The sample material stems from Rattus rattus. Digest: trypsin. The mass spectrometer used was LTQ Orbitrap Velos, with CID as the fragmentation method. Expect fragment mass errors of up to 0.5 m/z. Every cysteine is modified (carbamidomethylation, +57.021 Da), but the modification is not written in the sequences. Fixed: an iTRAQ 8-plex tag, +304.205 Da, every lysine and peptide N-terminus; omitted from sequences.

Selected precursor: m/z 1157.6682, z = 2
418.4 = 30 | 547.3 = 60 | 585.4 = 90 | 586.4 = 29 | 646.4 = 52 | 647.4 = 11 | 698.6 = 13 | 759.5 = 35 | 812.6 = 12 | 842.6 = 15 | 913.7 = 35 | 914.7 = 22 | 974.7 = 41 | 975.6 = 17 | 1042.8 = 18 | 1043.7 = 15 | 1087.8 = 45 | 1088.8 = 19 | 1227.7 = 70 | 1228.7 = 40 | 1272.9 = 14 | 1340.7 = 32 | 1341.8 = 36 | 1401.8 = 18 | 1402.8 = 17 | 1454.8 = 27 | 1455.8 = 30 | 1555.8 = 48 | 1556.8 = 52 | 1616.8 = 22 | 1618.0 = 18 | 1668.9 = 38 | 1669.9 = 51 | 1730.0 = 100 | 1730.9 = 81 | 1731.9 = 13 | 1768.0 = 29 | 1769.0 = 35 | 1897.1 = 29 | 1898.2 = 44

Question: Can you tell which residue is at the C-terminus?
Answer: R, arginine.

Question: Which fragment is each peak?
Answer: y5 = 585.4, y6 = 698.6, y7 = 812.6, y8 = 913.7, y9 = 1042.8, y11 = 1227.7, y12 = 1340.7, y13 = 1454.8, y14 = 1555.8, y15 = 1668.9, y16 = 1768.0, y17 = 1897.1, b1 = 418.4, b2 = 547.3, b3 = 646.4, b4 = 759.5, b6 = 974.7, b7 = 1087.8, b9 = 1272.9, b10 = 1401.8, b12 = 1616.8, b13 = 1730.0, b5-H2O = 842.6, y5 isotope = 586.4, b3 isotope = 647.4, y8 isotope = 914.7, b6 isotope = 975.6, y9 isotope = 1043.7, b7 isotope = 1088.8, y11 isotope = 1228.7, b10 isotope = 1402.8, y13 isotope = 1455.8, y14 isotope = 1556.8, b13 isotope = 1730.9, y16 isotope = 1769.0

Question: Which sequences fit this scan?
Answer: LEVLTNLANETNIPTVLR
Conf.: near certain
Next best: nothing close